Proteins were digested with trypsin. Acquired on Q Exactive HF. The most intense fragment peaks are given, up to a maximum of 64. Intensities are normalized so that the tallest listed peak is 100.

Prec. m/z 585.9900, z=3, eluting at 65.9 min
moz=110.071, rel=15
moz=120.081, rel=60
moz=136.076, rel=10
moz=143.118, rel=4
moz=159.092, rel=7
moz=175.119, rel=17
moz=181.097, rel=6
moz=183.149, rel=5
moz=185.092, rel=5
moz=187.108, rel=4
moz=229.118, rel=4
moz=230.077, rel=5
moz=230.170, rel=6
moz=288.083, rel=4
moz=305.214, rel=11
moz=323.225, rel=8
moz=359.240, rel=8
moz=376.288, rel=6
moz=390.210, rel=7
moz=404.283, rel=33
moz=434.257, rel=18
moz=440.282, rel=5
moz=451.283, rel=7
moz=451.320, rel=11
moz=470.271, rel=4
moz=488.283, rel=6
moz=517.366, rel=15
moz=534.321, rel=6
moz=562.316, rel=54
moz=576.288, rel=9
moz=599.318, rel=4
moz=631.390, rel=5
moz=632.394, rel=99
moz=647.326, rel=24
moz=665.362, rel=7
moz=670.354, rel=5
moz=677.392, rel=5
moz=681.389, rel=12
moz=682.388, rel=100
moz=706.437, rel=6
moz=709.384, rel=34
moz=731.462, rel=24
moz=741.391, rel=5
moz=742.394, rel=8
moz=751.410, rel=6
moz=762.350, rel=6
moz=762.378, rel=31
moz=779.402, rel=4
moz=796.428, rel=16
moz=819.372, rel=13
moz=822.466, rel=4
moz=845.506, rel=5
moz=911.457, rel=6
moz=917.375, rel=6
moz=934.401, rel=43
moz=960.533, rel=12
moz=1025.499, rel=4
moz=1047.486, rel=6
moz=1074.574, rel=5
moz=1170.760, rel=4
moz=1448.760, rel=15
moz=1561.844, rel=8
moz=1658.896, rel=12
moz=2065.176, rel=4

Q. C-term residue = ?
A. Arginine, symbol R.

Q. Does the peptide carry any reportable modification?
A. Yes, modified as follows: a TMTpro tag on the N-terminus.

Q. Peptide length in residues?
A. The peptide is 13 residues long.

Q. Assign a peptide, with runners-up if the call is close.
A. [TMTpro]-VLDVNDNPPELAR 0.99

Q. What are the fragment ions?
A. {"y1": 175.12, "LD internal": 229.12, "ND internal": 230.08, "whole tag": 305.21, "y3": 359.24, "a1": 376.29, "y7-NH3(2+)": 390.21, "b1": 404.28, "y4-H2O": 470.27, "y4": 488.28, "b2": 517.37, "b3": 632.39, "y6-NH3": 665.36, "y6": 682.39, "b4": 731.46, "y7-NH3": 779.40, "y7": 796.43, "b5": 845.51, "y8": 911.46, "b6": 960.53, "y9": 1025.50, "b7": 1074.57}

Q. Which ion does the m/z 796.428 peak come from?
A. m/z 796.428 is identified as y7, representing the last 7 residues (NPPELAR), charge 1+.

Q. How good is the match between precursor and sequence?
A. The calculated value is m/z 585.9902, and the resulting error is -0.3 ppm.

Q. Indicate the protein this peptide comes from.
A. Cadherin 18 (Cdh18, F1M702), residues 478 to 490.

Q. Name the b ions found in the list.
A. b1, b2, b3, b4, b5, b6 and b7.